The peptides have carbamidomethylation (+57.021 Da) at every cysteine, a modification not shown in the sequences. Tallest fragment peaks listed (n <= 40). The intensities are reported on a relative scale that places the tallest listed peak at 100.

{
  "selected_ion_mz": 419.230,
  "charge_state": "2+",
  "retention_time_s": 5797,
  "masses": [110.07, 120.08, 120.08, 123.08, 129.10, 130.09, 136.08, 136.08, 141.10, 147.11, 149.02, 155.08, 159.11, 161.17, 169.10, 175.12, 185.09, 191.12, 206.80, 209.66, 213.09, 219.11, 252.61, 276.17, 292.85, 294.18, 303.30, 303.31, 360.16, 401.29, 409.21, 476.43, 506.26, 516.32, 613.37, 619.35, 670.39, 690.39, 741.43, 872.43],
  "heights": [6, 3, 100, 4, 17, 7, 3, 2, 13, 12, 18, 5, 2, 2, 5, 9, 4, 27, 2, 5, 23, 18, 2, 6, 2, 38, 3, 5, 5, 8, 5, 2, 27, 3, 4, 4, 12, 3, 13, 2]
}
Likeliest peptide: FAIPDFK 99%
Chemical formula: C42H60N8O10
Explained intensity: 69%
Cleavages seen: 6 of 6
Protein: V-type proton ATPase subunit C 2 (Atp6v1c2, Q99L60)
Position in protein: 37-43
Annotation:
* 147.11 = y1 +K
* 294.18 = y2 +F
* 409.21 = y3 +D
* 506.26 = y4 +P
* 619.35 = y5 +I
* 690.39 = y6 +A
* 219.11 = b2 +FA
* 129.10 = y1-H2O
* 130.09 = y1-NH3
* 276.17 = y2-H2O
* 191.12 = a2
* 185.09 = internal-PD-CO
* 213.09 = internal-PD
* 360.16 = internal-PDF
* 120.08 = F immonium

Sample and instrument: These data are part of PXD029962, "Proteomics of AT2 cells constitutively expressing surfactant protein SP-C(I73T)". The origin of the sample is Mus musculus. Conditions of this sample: strain: C57BL/6J; material: isolated lung alveolar type 2 cells; genotype: wild type (WT/CreERT). Proteins were proteolysed with trypsin. Instrument: Q Exactive HF; fragmentation: HCD.